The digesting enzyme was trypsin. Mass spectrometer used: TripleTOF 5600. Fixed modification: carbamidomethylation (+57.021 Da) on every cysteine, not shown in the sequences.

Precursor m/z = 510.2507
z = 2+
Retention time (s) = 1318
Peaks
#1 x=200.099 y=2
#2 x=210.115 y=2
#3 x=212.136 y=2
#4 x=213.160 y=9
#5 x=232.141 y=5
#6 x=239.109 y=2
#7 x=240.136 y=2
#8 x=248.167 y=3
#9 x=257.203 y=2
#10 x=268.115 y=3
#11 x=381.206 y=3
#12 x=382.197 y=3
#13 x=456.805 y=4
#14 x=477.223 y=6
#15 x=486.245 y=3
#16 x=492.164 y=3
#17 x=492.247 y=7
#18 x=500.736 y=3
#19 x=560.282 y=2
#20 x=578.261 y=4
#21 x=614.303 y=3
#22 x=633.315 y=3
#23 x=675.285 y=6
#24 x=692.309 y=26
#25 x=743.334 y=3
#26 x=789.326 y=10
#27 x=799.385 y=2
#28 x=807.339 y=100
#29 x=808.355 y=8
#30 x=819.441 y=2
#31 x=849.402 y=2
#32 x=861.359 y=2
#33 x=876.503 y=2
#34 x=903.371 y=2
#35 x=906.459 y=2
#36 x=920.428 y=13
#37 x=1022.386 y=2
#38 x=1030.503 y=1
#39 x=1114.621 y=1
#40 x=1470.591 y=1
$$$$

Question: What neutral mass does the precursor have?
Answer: In daltons, 1018.487, from (m/z − 1.00728) × 2.

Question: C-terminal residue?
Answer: Arginine (R).

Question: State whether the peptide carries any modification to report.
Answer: The answer is no.

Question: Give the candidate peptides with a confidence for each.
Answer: VIDNTNMGR
Probability: 99%

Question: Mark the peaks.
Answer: y2 (232.141), y4 (477.223), y5 (578.261), y6 (692.309), y7 (807.339), y8 (920.428), b2 (213.160), y6-NH3 (675.285), y7-H2O (789.326)

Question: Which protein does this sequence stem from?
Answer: IF rod domain-containing protein (krt18b, A0A8C7UKC0), residues 208 to 216; number of other genes with the same peptide: 1.

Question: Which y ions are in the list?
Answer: y2, y4, y5, y6, y7 and y8.